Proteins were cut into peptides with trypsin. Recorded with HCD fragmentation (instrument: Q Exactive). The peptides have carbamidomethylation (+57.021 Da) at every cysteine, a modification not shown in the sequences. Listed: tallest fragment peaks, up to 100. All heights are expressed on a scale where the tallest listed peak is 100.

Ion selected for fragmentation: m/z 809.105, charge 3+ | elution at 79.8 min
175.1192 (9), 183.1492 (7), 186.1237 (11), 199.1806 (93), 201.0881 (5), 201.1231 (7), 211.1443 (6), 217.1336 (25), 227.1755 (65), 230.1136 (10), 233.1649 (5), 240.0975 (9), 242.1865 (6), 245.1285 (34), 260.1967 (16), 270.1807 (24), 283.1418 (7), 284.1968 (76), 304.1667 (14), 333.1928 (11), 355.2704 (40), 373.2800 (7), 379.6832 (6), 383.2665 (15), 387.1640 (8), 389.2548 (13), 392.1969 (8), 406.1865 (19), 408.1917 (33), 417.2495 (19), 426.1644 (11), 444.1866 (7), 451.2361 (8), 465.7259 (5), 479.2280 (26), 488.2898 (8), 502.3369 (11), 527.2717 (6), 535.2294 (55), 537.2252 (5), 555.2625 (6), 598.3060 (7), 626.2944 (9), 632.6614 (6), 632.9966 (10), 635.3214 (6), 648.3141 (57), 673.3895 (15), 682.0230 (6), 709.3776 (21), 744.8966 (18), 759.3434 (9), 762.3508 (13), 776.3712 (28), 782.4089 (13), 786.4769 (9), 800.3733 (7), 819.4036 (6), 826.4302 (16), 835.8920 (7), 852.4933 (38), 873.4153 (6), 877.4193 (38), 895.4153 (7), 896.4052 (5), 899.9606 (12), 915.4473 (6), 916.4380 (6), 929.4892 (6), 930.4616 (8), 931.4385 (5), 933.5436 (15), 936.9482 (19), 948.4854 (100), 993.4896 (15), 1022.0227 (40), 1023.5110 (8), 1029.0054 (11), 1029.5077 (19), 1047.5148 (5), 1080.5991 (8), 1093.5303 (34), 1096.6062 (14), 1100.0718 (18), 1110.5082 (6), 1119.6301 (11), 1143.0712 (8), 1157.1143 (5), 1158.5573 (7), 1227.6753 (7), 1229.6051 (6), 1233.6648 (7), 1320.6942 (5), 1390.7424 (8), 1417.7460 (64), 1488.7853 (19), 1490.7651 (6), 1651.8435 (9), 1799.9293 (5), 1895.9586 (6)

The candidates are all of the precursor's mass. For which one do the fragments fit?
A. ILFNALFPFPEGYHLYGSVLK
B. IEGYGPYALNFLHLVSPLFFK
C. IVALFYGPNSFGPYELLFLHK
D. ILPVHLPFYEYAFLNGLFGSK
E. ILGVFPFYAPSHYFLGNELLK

E

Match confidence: near certain
Peak labels: {"y2": 260.1967, "y3": 373.2800, "y6": 673.3895, "y7": 786.4769, "y8": 933.5436, "y9": 1096.6062, "y10": 1233.6648, "y11": 1320.6942, "y12": 1417.7460, "y12^2": 709.3776, "y13": 1488.7853, "y13^2": 744.8966, "y14": 1651.8435, "y14^2": 826.4302, "y15^2": 899.9606, "y16": 1895.9586, "y16^2": 948.4854, "y17^2": 1022.0227, "y19^2": 1100.0718, "b2": 227.1755, "b3": 284.1968, "b4": 383.2665, "y2-18": 242.1865, "y3-18": 355.2704, "a2": 199.1806, "int(FP-28)": 217.1336, "int(FP)": 245.1285, "int(LGV)": 270.1807, "int(GVF)": 304.1667, "int(FPF)": 392.1969, "int(PFY)": 408.1917, "int(LGVF)": 417.2495, "int(PFYA)": 479.2280, "int(SHYF)": 535.2294, "int(FPFY)": 555.2625}
Likely interfering peptide: LIYFDLPGLAEPIR, charge 2, m/z 808.96; its peaks: y1 175.1192, y8 852.4933, y10 1080.5991, y11 1227.6753, y12 1390.7424